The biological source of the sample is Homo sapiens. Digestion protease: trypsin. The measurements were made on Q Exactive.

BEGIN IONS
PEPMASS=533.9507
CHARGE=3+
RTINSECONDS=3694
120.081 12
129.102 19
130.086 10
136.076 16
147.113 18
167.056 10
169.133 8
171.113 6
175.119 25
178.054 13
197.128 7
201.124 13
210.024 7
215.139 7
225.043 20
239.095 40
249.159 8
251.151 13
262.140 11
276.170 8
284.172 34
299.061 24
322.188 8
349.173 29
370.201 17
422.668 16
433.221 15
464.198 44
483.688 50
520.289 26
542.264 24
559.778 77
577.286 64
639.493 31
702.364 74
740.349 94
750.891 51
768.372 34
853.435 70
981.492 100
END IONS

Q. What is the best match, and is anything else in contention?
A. VPTAIHQLYLDSN(+0.98)K, 0.99

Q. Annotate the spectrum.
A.
129.102: y1-18
130.086: y1-17
136.076: imm(Y)
147.113: y1
169.133: a2
197.128: b2
251.151: int. IH
262.140: y2
322.188: int. AIH
349.173: y3
464.198: y4
520.289: int. PTAIH
559.778: y9^2+
577.286: y5
702.364: y12^2+
740.349: y6
750.891: y13^2+
853.435: y7
981.492: y8

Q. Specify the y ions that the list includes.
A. y1, y2, y3, y4, y5, y6, y7, y8, y9, y12 and y13.

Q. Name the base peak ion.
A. m/z 981.492 is labelled y8, which refers to the last 8 residues (QLYLDSNK), charge 1+.

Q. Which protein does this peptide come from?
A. Prolargin (PRELP, P51888), residues 240 to 253.

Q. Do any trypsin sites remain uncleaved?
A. Zero missed sites.